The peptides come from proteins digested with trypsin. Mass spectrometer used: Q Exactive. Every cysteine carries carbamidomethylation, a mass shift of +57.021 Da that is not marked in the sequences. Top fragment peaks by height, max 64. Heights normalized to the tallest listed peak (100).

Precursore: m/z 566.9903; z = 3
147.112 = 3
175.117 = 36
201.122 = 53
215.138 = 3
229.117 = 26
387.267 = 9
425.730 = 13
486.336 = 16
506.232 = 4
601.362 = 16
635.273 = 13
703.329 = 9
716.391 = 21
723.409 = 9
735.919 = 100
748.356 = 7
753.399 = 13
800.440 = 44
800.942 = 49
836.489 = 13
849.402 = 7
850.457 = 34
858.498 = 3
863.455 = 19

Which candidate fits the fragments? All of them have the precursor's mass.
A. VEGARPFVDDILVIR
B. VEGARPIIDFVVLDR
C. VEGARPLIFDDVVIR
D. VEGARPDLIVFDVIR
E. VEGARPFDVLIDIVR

Choice C, VEGARPLIFDDVVIR.

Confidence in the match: almost certain
Peak assignments: y1 175.117, a2 201.122, b2 229.117, y3 387.267, y4 486.336, y5 601.362, y6 716.391, b7 723.409, y13^2 735.919, y14^2 800.440, y14^2 iso1 800.942, b8 836.489, y7 863.455